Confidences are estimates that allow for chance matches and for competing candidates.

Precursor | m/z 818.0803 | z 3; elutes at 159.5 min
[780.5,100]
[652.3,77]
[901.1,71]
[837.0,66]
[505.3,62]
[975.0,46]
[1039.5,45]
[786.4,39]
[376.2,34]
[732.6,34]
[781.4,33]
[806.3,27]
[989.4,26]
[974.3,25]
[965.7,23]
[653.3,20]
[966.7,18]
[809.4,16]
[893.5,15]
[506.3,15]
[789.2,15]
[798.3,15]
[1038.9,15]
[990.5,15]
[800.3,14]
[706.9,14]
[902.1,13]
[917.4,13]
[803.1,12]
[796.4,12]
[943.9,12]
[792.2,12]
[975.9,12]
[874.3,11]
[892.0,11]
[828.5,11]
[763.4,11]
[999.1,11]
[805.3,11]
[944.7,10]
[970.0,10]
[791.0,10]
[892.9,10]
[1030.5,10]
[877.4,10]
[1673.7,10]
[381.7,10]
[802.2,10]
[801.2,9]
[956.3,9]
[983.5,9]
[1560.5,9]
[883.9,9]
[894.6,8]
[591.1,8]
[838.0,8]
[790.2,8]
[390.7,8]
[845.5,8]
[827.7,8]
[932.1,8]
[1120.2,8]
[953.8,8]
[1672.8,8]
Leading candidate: FADTRPWDPLNDMIQFEK[TMT6plex], probability 90%
Monoisotopic mass: 2451.2096 Da; Mass error: +3.9 ppm; Intensity explained: 51%; Protein match: Oxysterol-binding protein-related protein 8 (OSBPL8, Q9BZF1); Taxon: Homo sapiens; Residues whose order the peaks leave open: F1-W7, P9-M13
Fragment matches:
| m/z | ion |
|---|---|
| 376.2 | y1 |
| 390.7 | y4²⁺ |
| 505.3 | y2 |
| 506.3 | y2+i |
| 652.3 | y3 |
| 653.3 | y3+i |
| 732.6 | y10²⁺ |
| 763.4 | y4-NH3 |
| 780.5 | y4 or b13²⁺ |
| 837.0 | b14²⁺ |
| 874.3 | b7 |
| 892.0 | b15-H2O²⁺ |
| 893.5 | y5 |
| 894.6 | y5+i |
| 901.1 | b15²⁺ |
| 974.3 | b16²⁺ |
| 989.4 | b8 |
| 990.5 | b8+i |
| 1038.9 | b17²⁺ |
| 1672.8 | b14 |
| 1673.7 | b14+i |

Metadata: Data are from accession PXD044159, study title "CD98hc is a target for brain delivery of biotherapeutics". Sample: Homo sapiens. Digested with trypsin. Instrument: Orbitrap Fusion (fragmentation by CID). MS2 resolution: low (0.5 m/z tolerance).